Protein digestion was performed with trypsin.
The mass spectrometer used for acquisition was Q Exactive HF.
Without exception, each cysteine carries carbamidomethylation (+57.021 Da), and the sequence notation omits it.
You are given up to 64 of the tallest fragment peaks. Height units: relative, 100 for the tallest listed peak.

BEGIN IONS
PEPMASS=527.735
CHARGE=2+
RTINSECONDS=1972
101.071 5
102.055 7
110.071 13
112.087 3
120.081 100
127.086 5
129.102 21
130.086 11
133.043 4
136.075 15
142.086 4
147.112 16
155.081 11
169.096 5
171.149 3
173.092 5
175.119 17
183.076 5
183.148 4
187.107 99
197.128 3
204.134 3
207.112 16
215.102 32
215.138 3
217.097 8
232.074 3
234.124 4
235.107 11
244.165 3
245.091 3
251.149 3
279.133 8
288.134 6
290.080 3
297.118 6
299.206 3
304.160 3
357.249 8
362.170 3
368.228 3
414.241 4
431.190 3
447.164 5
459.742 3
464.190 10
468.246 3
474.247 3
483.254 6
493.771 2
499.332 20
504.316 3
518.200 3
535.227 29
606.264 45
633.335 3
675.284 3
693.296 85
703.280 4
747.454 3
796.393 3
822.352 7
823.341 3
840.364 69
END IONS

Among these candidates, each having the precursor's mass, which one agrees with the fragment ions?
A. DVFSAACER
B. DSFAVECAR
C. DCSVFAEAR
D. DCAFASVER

Choice A (DVFSAACER). Counting the matched b and y ions gives 9 for A, 2 for B, 1 for C and 2 for D.

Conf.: 0.99
Matched peaks: 120.081 = imm. F, 187.107 = a2, 693.296 = y6, 840.364 = y7, 606.264 = y5, 215.102 = b2, 535.227 = y4, 175.119 = y1, 207.112 = int. FS-CO, 235.107 = int. FS, 464.190 = y3, 217.097 = int. FS-H2O, 102.055 = imm. E, 822.352 = y7-H2O, 447.164 = y3-NH3, 133.043 = imm. C(cam), 304.160 = y2, 362.170 = b3, 675.284 = y6-H2O, 823.341 = y7-NH3, 518.200 = y4-NH3, 431.190 = b4-H2O, 232.074 = int. AC, 290.080 = int. CE, 112.087 = imm. R-NH3